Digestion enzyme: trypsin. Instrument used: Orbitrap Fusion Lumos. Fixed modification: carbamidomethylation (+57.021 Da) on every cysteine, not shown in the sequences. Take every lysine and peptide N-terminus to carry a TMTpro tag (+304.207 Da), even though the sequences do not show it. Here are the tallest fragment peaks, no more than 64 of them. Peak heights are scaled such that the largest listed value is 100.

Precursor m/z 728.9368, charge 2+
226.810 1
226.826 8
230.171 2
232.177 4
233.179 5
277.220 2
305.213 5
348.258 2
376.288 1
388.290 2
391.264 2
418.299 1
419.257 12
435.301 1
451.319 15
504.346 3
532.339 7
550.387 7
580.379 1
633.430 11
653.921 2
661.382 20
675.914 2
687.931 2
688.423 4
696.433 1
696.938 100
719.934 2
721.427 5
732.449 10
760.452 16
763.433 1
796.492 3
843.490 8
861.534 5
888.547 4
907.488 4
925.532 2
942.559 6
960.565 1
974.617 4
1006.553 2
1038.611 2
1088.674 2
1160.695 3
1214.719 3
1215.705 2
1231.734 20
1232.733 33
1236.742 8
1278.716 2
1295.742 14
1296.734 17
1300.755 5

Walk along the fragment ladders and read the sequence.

Neutral mass 1455.859 Da (precursor m/z 728.9368, 2+).

The y series is read from the C-terminus and starts from water plus a proton (19.018):
y1 451.319: +432.301 = K(+304.21)
y2 550.387: +99.068 = V
y4 796.492: +246.105 = a gap that fits M(+15.99) + V (order open)
y5 925.532: +129.040 = E
y6 1038.611: +113.079 = L/I
Subtracting the last y ion from MH+: 418.26 = N with the terminal +304.21

Reading from the N-terminal end, the b series starts at a proton (1.007):
b1 419.257: +418.250 = N with the terminal +304.21
b2 532.339: +113.082 = L/I
b3 661.382: +129.043 = E
b4 760.452: +99.070 = V
b5 907.488: +147.036 = M(+15.99)
b6 1006.553: +99.065 = V
Gap between the last b ion and the whole peptide (MH+, less water): 432.30 = K(+304.21)

Calculated mass 1455.862 Da; matched peptide NLEVM(ox)VK. The masses do not tell L from I, so that choice is not read from the ladders.

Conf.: 99%
Fragment ions: {"451.319": "y1", "550.387": "y2", "796.492": "y4", "925.532": "y5", "1038.611": "y6", "419.257": "b1", "532.339": "b2", "661.382": "b3", "760.452": "b4", "907.488": "b5", "1006.553": "b6", "861.534": "y5-CH4SO", "974.617": "y6-CH4SO", "843.490": "b5-CH4SO", "942.559": "b6-CH4SO", "391.264": "a1", "504.346": "a2", "696.938": "p-CH4SO(2+)", "719.934": "p-H2O(2+)", "305.213": "whole tag"}